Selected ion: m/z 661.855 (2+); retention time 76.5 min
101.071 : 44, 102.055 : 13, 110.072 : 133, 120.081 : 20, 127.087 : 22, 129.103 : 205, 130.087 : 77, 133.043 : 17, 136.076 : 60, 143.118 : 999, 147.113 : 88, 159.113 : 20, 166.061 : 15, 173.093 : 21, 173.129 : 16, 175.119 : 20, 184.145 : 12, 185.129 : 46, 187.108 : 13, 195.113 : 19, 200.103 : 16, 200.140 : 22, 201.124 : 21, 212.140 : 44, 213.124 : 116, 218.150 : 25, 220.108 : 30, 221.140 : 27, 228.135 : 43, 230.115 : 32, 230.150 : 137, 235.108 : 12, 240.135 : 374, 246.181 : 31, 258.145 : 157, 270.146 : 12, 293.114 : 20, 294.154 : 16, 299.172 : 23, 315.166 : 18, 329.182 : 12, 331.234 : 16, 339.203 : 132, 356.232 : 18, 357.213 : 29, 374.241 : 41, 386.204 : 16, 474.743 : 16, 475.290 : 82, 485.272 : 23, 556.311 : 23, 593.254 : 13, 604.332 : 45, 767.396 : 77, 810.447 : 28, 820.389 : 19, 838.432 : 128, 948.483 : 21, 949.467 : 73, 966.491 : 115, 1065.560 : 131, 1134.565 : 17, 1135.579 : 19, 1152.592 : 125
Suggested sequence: [+57.0215]-ISVQAYETQVK (strong)
Calculated mass: 1321.6878 Da
Matched intensity: 83%
Protein's organism: Homo sapiens
Precursor neutral mass: 1321.695 Da
Annotation: {"a1+": 143.118, "b2-H2O+": 240.135, "y1-H2O+": 129.103, "b2+": 258.145, "a2+": 230.150, "b3-H2O+": 339.203, "y9+": 1065.560, "y7+": 838.432, "y10+": 1152.592, "y8+": 966.491, "y1+": 147.113, "y4+": 475.290, "y1-NH3+": 130.087, "y6+": 767.396, "b8+": 949.467, "immonium Y": 136.076, "y5+": 604.332, "immonium Q": 101.071, "int. VQ": 228.135, "y3+": 374.241, "int. TQ": 230.115, "y2+": 246.181, "b3+": 357.213, "b5+": 556.311, "b4+": 485.272, "int. VQA": 299.172, "int. VQ-CO": 200.140, "y8-H2O+": 948.483, "int. YE": 293.114, "int. SV-CO": 159.113, "y3-H2O+": 356.232, "int. SVQ": 315.166, "int. SVQA": 386.204, "y8-H2O++": 474.743, "y5-NH3++": 294.154, "int. QA": 200.103, "immonium E": 102.055, "int. SV": 187.108, "int. AY": 235.108, "int. TQV": 329.182}

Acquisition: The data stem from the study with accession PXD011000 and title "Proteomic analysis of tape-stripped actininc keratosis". The analysed material came from Homo sapiens. Tape-stripped stratum corneum; RapiGest extraction with sonication and heating, TCEP reduction, iodoacetamide alkylation, trypsin digestion, Oasis HLB desalting; label-free LC-MS/MS on Q Exactive. The sample: material: skin stratum corneum (tape strip); clinical group: actinic keratosis lesion. The digest was prepared with trypsin. Spectra were recorded on Q Exactive using HCD fragmentation.